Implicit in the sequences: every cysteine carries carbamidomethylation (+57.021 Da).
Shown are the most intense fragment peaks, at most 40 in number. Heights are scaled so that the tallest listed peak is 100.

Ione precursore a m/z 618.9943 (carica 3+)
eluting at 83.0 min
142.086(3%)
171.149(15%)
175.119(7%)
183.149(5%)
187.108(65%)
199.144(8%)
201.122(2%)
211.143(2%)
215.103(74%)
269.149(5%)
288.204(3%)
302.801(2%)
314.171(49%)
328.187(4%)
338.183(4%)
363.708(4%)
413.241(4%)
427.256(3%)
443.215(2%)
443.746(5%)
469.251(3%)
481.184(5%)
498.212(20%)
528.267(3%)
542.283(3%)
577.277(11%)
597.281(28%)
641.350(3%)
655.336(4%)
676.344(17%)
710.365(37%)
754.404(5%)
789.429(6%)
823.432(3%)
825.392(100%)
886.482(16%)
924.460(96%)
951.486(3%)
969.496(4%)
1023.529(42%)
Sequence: AFIHWVSQPLVCEIR 90%
Modifications: only the fixed ones; Formula: C86H131N23O21S; Theoretical neutral mass: 1853.9611 Da; Mass error: +0.0 ppm; Matched intensity: 13%; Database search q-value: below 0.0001; Precursor neutral mass: 1853.961 Da
Identified fragments:
175.119  y1
288.204  y2
443.746  y7++
469.251  b4
542.283  y9-H2O++
577.277  y4
655.336  b5
676.344  y5
754.404  b6
789.429  y6
823.432  b7-H2O
886.482  y7
951.486  b8-H2O
969.496  b8
Looks chimeric with: DVVVDLVCYR [z=2] - b2 215.103, b3 314.171, y2 338.183, b4 413.241, y3 498.212, b5 528.267, y4 597.281, b6 641.350, y5 710.365, y6 825.392, y7 924.460, y8 1023.529

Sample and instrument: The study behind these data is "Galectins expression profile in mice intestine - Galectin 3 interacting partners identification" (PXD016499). This one is from Mus musculus. Proteolytic enzyme: trypsin. Fragmentation technique: HCD.